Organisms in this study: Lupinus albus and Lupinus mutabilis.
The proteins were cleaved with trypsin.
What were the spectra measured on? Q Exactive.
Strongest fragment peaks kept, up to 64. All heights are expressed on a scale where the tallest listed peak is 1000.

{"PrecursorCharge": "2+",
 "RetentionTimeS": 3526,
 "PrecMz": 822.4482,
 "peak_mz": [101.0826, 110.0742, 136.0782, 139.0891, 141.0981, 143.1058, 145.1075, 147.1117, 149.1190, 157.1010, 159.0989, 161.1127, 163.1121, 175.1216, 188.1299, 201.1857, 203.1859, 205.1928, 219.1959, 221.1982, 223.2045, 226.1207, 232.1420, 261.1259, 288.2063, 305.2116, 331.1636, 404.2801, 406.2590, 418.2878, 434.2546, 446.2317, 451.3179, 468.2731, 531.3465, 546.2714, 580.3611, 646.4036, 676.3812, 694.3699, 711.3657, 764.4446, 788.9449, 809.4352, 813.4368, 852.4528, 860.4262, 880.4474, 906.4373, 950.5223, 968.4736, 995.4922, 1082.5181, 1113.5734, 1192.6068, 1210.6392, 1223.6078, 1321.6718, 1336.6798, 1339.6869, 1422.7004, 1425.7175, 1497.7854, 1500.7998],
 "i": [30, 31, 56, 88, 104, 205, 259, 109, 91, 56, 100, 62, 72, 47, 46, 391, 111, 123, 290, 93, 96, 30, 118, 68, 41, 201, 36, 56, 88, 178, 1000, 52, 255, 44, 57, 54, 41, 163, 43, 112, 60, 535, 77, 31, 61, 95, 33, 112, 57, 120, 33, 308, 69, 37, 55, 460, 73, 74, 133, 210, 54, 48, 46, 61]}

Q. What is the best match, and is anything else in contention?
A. [iTRAQ8plex]-EPYWPSEK[iTRAQ8plex]
How sure: very high
Next best: nothing close

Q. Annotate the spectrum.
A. 305.21 -> whole tag, 406.26 -> a1, 434.25 -> b1, 451.32 -> y1, 580.36 -> y2, 694.37 -> b3, 764.44 -> y4, 813.44 -> precursor-H2O²⁺, 852.45 -> a4, 880.45 -> b4, 950.52 -> y5, 1210.64 -> y7